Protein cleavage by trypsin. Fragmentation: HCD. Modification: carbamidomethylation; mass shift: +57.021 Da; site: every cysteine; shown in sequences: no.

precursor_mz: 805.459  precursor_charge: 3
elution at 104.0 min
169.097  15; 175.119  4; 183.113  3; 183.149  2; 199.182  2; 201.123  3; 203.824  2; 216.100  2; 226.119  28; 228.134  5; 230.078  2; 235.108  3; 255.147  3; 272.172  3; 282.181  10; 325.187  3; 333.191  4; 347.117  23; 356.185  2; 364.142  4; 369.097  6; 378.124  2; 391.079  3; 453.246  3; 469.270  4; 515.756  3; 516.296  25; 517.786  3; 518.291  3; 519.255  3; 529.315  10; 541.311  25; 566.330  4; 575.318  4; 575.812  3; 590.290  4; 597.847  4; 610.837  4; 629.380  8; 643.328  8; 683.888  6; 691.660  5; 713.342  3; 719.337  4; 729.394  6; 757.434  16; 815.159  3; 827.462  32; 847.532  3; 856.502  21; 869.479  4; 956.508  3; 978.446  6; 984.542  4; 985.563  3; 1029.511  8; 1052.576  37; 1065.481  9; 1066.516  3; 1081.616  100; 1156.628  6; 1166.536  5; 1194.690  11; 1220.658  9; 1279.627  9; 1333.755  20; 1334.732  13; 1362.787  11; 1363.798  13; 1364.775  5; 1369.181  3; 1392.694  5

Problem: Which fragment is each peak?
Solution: 175.119 [y1], 272.172 [y2], 516.296 [y4], 629.380 [y5], 757.434 [y6], 856.502 [y7], 1081.616 [y9], 541.311 [y9^2], 1194.690 [y10], 597.847 [y10^2], 1362.787 [y12], 827.462 [b8], 1052.576 [b10], 575.318 [b11^2], 1220.658 [b12], 610.837 [b12^2], 1333.755 [b13], 255.147 [y2-17], 183.113 [b2-17], 517.786 [b10-18^2], 169.097 [AP internal], 226.119 [PQ internal], 228.134 [QV internal], 282.181 [PAL internal], 325.187 [PQV internal], 453.246 [PQVQ internal], 566.330 [PQVQI internal], 518.291 [b10-18^2+i], 1363.798 [y12+i]

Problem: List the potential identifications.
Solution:
1. KALLQDSAPQPALPQVQIPFPR: 99%

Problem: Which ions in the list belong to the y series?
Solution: y1, y2, y4, y5, y6, y7, y9, y10 and y12.